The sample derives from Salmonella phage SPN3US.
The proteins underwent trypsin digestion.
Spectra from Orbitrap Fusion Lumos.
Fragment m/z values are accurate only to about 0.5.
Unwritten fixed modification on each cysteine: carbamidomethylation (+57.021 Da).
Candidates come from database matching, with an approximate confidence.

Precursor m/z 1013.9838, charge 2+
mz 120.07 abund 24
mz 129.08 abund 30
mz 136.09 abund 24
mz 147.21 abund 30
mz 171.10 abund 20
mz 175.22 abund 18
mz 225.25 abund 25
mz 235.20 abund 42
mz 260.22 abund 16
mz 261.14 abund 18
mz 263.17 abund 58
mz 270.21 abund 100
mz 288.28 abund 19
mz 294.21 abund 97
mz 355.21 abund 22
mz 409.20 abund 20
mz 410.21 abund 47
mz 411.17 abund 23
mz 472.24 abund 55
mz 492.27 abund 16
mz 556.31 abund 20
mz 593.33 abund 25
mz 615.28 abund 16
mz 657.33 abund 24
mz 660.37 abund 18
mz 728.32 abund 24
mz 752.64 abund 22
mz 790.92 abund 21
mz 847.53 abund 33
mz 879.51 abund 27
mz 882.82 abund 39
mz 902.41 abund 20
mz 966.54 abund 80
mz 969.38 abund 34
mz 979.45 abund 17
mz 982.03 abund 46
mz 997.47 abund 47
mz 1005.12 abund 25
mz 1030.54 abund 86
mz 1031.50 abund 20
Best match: LGVLGDW[Dioxidation]SHPYLTM[Oxidation]DFK [80%]
Fragment assignments: 147.21 = y1+; 294.21 = y2+; 409.20 = y3+; 556.31 = y4+; 657.33 = y5+; 1030.54 = y8+; 879.51 = y14++; 171.10 = b2+; 270.21 = b3+; 997.47 = b9+; 129.08 = y1-H2O+; 979.45 = b9-H2O+; 355.21 = a4+; 1005.12 = precursor-H2O++; 120.07 = imm F; 136.09 = imm Y; 1031.50 = y8+ isotope